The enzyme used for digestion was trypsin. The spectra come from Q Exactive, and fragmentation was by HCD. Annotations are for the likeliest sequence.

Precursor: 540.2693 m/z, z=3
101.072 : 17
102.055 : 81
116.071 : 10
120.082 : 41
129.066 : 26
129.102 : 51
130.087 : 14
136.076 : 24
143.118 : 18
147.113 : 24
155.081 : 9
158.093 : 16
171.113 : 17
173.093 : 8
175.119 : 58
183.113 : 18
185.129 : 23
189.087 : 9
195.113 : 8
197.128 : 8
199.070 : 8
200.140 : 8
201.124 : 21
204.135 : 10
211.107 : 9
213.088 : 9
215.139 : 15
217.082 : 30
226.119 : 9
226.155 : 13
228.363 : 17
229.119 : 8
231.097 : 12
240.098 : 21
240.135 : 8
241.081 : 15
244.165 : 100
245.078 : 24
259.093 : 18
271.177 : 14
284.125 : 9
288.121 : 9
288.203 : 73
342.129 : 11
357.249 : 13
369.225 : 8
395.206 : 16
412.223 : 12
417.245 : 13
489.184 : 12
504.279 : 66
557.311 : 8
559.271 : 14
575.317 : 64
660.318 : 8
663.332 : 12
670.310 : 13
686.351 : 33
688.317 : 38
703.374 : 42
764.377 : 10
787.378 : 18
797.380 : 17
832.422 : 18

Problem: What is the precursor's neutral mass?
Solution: 1617.786 Da. Working: subtract the proton mass 1.00728 from the m/z, then multiply by 3.

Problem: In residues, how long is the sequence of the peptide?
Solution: The peptide has 14 residues.

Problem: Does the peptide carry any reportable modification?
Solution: Nope.

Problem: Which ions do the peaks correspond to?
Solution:
ion	m/z
y1 +R	175.12
y2 +L	288.20
y3 +E	417.25
y4 +S	504.28
y5 +A	575.32
y6 +Q	703.37
y7 +E	832.42
b2 +KA	200.14
b5 +TEE	559.27
b6 +E	688.32
b7 +V	787.38
y1-NH3	158.09
y2-NH3	271.18
y5-H2O	557.31
y6-NH3	686.35
b2-NH3	183.11
b4-H2O	412.22
b6-H2O	670.31
a6	660.32
ASE internal	288.12
TEEE internal	489.18
imm(Q)	101.07
imm(E)	102.06

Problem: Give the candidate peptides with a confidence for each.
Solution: KATEEEVEQASELR
Assignment confidence: firm

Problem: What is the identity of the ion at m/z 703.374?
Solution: The m/z 703.374 peak is y6, meaning the last 6 residues (QASELR), charge 1+.

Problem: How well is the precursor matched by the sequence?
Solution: The computed m/z is 540.2688; the error is therefore +0.9 ppm.

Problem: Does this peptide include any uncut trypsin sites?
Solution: Missed cleavage count: 1; located after K1.